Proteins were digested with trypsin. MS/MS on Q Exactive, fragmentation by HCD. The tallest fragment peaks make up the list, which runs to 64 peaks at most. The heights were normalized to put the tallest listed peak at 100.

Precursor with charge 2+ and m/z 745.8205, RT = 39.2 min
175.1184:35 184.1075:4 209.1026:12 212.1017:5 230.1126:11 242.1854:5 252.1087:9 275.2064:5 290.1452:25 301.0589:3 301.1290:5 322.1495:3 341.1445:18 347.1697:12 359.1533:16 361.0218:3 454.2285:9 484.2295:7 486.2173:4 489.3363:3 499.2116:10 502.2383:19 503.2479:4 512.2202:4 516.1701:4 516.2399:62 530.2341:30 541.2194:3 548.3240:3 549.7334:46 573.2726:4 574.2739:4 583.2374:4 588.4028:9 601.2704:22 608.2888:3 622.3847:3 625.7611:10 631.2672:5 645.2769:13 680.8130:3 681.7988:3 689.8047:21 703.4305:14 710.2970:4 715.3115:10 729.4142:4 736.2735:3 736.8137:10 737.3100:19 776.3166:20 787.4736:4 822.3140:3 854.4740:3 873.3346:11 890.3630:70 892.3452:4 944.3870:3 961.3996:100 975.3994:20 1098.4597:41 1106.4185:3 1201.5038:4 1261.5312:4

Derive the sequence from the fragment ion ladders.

The 2+ precursor at m/z 745.8205 corresponds to a neutral mass of 1489.626 Da.

The y ladder begins at 19.018 (water plus a proton) and is read from the C-terminus:
y1 175.1184: +156.1006 = R
y2 290.1452: +115.0268 = D
y4 516.2399: +226.0947 = perhaps E + P (order unknown)
y5 645.2769: +129.0370 = E
y6 776.3166: +131.0397 = M
y7 890.3630: +114.0464 = N
y8 961.3996: +71.0366 = A
y9 1098.4597: +137.0601 = H
y10 1261.5312: +163.0715 = Y
Gap from the last y ion to MH+: 229.10 = perhaps Q + T (order unknown)

b ladder (N-terminus first), start = proton (1.007):
b? 230.1126: +229.1053 = perhaps Q + T (order unknown)
b? 530.2341: +300.1215 = perhaps H + Y, or N + W (order unknown)
b? 601.2704: +71.0363 = A
b? 715.3115: +114.0411 = N
b? 975.3994: +260.0879 = perhaps E + M (order unknown)
b? 1201.5038: +226.1044 = perhaps E + P (order unknown)
MH+ - H2O - last b ion: 271.12 = perhaps D + R (order unknown)

What the steps support is <229.1053>YHANME<226.1044>DR; they leave the rest open.

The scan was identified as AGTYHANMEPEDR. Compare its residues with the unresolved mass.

229.1053 = AGT (calculated 229.106)
226.1044 = PE (calculated 226.095)
Peptide mass: 1489.626 Da (calculated).

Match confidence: firm
Explained peaks: y1 (175.1184); internal HA (209.1026); b3-H2O (212.1017); b3 (230.1126); y2 (290.1452); internal YH (301.1290); y4-NH3 (499.2116); a5 (502.2383); b5-H2O (512.2202); y4 (516.2399); b5 (530.2341); y9-NH3++ (541.2194); y9++ (549.7334); a6 (573.2726); b6 (601.2704); y10++ (631.2672); y5 (645.2769); y12++ (710.2970); b7 (715.3115); prec-H2O++ (736.8137); prec-NH3++ (737.3100); y6 (776.3166); y7-NH3 (873.3346); y7 (890.3630); y8 (961.3996); b9 (975.3994); y9 (1098.4597); b11 (1201.5038); y10 (1261.5312)